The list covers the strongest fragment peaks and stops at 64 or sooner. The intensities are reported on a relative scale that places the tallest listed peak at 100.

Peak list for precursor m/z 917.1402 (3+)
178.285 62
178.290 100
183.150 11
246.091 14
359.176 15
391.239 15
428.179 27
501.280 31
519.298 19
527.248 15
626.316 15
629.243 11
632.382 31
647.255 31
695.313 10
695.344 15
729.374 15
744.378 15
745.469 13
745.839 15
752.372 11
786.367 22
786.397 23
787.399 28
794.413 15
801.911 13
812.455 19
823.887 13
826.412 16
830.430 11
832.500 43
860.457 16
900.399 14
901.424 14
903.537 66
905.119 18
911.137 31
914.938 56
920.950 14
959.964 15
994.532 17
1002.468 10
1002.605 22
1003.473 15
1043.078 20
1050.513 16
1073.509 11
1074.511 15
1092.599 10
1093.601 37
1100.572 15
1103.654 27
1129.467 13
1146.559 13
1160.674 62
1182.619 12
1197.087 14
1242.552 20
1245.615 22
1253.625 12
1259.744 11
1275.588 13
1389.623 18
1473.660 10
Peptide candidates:
* E[+14.0157]ASTDEPGVNDLFTVGTVASILQMLK, 40%
* EASTDE[+14.0157]PGVNDLFTVGTVASILQMLK, 35%
* EASTD[+14.0157]EPGVNDLFTVGTVASILQMLK, 15%
Protein match: Lon protease (lon, P0A9M0) | Measured neutral mass: 2748.399 Da
Interpreted peaks under the best match:
| m/z | ion |
|---|---|
| 391.239 | y3 |
| 519.298 | y4 |
| 629.243 | b6-H2O |
| 632.382 | y5 |
| 647.255 | b6 |
| 745.469 | y6 |
| 832.500 | y7 |
| 900.399 | b9 |
| 903.537 | y8 |
| 911.137 | p-H2O^3 |
| 1002.605 | y9 |
| 1043.078 | y20-H2O^2 |
| 1103.654 | y10 |
| 1129.467 | b11 |
| 1160.674 | y11 |
| 1242.552 | b12 |
| 1259.744 | y12 |
| 1389.623 | b13 |

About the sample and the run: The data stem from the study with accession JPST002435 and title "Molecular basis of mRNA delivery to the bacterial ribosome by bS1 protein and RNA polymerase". This one is from Escherichia coli. Sample conditions: fraction: peptide SEC fraction 6. Enzymatic digestion was performed using trypsin. Peptides were fragmented with HCD and the spectra were recorded on Orbitrap Fusion Lumos.